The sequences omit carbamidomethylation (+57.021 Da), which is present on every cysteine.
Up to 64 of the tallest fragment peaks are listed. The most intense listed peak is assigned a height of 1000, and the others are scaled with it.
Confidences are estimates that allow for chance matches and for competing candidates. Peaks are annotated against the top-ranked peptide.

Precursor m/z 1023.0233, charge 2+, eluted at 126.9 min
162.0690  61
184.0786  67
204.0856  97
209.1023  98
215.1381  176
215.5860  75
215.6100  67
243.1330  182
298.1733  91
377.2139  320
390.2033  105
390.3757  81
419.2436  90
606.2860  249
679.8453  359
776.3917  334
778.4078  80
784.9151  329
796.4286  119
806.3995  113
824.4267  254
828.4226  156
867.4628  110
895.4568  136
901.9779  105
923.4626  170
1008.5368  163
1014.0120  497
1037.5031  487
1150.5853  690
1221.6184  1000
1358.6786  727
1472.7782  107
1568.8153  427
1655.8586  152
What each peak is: y3 +TTR at 377.2139, y6 +GGD at 606.2860, y8 +GI at 776.3917, y9 +F at 923.4626, y10 +N at 1037.5031, y11 +L at 1150.5853, y12 +A at 1221.6184, y13 +H at 1358.6786, y13^2+ at 679.8453, y15 +PL at 1568.8153, y15^2+ at 784.9151, y16 +S at 1655.8586, y16^2+ at 828.4226, y17^2+ +F at 901.9779, b2 +EL at 243.1330, b3 +F at 390.2033, b7 at 824.4267, b8 +A at 895.4568, b9 +L at 1008.5368, a2 at 215.1381, precursor-18^2+ at 1014.0120, HA internal at 209.1023, PLHA internal at 419.2436
Peptide call: ELFSPLHALNFGIGGDTTR
Assignment confidence: 0.99
Calculated monoisotopic mass: 2044.0378 Da; Bonds covered: 11 of 18; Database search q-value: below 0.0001; Observed mass: 2044.032 Da; Stretches of unproven order: E1-L2, P5-L6, G12-I13, G14-D16, T17-R19

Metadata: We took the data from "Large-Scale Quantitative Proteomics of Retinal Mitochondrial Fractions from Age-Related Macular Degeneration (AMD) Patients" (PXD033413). Taxon: Homo sapiens. Sample details: material: retinal pigment epithelium, organelle-enriched fraction; clinical group: no AMD (Minnesota Grading System stage 1). Digested with trypsin. Which instrument? Orbitrap Fusion Lumos.